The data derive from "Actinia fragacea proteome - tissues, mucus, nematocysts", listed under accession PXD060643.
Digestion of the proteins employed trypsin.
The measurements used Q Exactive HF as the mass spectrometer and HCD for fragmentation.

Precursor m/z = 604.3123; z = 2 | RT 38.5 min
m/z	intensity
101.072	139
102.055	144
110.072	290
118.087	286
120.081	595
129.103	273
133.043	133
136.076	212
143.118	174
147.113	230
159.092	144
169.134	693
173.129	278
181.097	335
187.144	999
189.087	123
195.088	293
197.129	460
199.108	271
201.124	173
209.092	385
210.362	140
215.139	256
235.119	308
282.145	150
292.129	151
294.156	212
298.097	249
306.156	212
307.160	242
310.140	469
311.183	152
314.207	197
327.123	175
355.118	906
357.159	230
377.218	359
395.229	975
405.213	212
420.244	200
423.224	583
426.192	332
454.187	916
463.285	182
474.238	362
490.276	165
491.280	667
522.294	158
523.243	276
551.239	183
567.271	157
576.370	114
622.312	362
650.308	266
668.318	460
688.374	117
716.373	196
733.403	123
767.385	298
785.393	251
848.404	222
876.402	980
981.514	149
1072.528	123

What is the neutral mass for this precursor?
The expression (m/z − 1.00728) × 2 evaluates to 1206.610 Da.

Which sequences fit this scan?
#1 EPTIVGHC(cam)PVV, probability 0.99

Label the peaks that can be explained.
102.055  a1
110.072  imm. H
118.087  y1
133.043  imm. C(cam)
199.108  a2
209.092  b2-H2O
294.156  int VGH
310.140  b3-H2O
314.207  y3
355.118  int GHC(cam)
357.159  int C(cam)PV
423.224  b4-H2O
454.187  int VGHC(cam)
474.238  y4
522.294  b5-H2O
668.318  y6
716.373  b7-H2O
767.385  y7
876.402  b8-H2O
981.514  y9
1072.528  b10-H2O

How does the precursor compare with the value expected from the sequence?
Taking 604.3106 as the calculated m/z, the error equals +2.8 ppm.

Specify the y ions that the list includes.
y1, y3, y4, y6, y7 and y9.

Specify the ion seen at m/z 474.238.
m/z 474.238 is labelled y4, which refers to the last 4 residues (CPVV), charge 1+.

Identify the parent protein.
Vitellogenin-1-like isoform X1 (LOC116292966, A0A6P8HU09, Actinia tenebrosa), residues 164 to 174.